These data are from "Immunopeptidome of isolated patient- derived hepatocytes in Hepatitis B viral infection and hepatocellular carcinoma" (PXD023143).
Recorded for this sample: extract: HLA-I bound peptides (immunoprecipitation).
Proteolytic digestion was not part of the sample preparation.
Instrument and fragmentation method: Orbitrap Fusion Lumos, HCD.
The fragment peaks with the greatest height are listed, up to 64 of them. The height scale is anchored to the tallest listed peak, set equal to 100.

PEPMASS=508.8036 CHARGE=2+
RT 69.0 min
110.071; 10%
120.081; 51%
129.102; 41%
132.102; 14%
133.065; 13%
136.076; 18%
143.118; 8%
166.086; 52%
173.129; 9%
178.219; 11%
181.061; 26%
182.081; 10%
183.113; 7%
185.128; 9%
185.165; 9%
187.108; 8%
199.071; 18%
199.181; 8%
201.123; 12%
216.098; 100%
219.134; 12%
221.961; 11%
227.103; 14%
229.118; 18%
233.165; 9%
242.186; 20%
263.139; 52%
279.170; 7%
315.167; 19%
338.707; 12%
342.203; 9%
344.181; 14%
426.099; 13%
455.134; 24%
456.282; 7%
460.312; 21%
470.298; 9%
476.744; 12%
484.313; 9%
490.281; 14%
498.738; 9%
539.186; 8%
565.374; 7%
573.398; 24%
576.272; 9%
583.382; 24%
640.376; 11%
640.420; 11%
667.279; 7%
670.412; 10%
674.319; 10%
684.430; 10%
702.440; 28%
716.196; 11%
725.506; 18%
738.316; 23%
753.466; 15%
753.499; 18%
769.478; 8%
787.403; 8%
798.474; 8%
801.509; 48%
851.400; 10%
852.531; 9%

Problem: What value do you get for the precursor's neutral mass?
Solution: In daltons, 1015.593, from (m/z − 1.00728) × 2.

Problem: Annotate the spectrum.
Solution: 132.102 = y(1), 199.071 = b(2)-17, 201.123 = y(2)-18, 216.098 = b(2), 219.134 = y(2), 315.167 = b(3), 342.203 = internal VEI, 456.282 = y(8)-18^2+, 460.312 = y(4), 470.298 = internal VEIK, 484.313 = internal EIKL, 573.398 = y(5), 684.430 = y(6)-18, 702.440 = y(6), 798.474 = b(7), 801.509 = y(7)

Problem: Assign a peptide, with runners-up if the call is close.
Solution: SQVEIKLSL
Confidence in the match: near certain, 99%

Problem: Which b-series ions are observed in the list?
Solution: b2, b3 and b7.